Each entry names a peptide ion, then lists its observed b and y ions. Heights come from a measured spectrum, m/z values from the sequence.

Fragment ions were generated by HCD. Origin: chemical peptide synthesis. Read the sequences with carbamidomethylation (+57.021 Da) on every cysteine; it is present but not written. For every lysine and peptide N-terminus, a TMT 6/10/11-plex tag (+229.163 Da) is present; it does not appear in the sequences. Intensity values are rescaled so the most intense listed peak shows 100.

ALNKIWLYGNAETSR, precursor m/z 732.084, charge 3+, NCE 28
175.12	23	y1+
262.15	4	y2+
301.21	18	b1+
363.20	32	y3+
414.29	9	b2+
443.30	38	b4++
499.84	100	b5++
528.33	3	b3+
563.28	4	y5+
592.88	84	b6++
649.42	98	b7++
677.32	6	y6+
734.34	26	y7+
759.47	11	b9++
816.49	14	b10++
833.96	5	y12++
852.01	12	b11++
890.98	7	y13++
897.41	28	y8+
916.53	19	b12++
947.52	8	y14++
967.05	5	b13++
1010.49	20	y9+
1196.57	16	y10+
1309.65	3	y11+

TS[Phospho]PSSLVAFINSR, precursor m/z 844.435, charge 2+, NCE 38
175.12	31	y1+
262.15	12	y2+
331.22	43	b1+
376.19	14	y3+
489.28	13	y4+
498.22	31	b2+
636.35	12	y5+
682.30	13	b4+
707.38	21	y6+
806.45	17	y7+
919.54	13	y8+
981.49	5	b7+
1052.52	8	b8+
1093.60	3	y10+
1190.65	100	y11+
1199.59	4	b9+

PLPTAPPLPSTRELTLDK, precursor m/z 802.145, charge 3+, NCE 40
327.22	11	b1+
376.28	98	y1+
440.31	100	b2+
491.30	15	y2+
537.36	2	b3+
552.33	3	y7++
602.86	5	y8++
604.39	10	y3+
638.41	31	b4+
646.37	2	y9++
694.90	9	y10++
705.43	17	y4+
709.44	68	b5+
729.44	4	b12++
751.44	1	y11++
793.96	2	b13++
799.97	10	y12++
806.50	4	b6+
818.52	12	y5+
848.50	58	y13++
850.50	3	b14++
884.01	12	y14++
901.02	2	b15++
934.54	7	y15++
947.56	11	y6+
957.57	2	b16++
983.06	67	y16++
1015.08	11	b17++
1016.63	13	b8+
1039.61	5	y17++
1204.71	2	y8+
1388.79	9	y10+
1501.88	2	y11+
1598.93	8	y12+
1695.98	16	y13+
1767.02	3	y14+
1965.12	3	y16+

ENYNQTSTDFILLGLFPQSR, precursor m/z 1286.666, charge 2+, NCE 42
175.12	42	y1+
262.15	14	y2+
359.21	100	b1+
390.21	4	y3+
473.26	96	b2+
487.26	72	y4+
634.33	25	y5+
636.32	42	b3+
747.41	8	y6+
750.36	51	b4+
804.44	27	y7+
878.42	27	b5+
917.52	14	y8+
979.47	14	b6+
1030.60	13	y9+
1066.50	4	b7+
1143.69	5	y10+
1282.57	18	b9+
1290.76	24	y11+
1429.64	8	b10+
1593.86	3	y14+

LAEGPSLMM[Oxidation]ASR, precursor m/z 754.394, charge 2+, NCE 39
175.12	57	y1+
262.15	11	y2+
333.19	20	y3+
343.25	100	b1+
414.29	56	b2+
543.33	69	b3+
600.36	38	b4+
697.41	2	b5+
784.44	44	b6+
897.52	42	b7+
965.45	7	y9+
1028.56	21	b8+
1165.53	5	y11+

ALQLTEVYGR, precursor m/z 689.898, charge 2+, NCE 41
175.12	60	y1+
232.14	19	y2+
301.21	94	b1+
312.16	3	y5++
395.20	23	y3+
414.29	54	b2+
494.27	58	y4+
542.35	100	b3+
623.31	6	y5+
655.43	49	b4+
724.36	24	y6+
756.48	33	b5+
837.45	29	y7+
885.52	88	b6+
965.51	28	y8+
984.59	26	b7+
1078.59	36	y9+
1204.68	14	b9+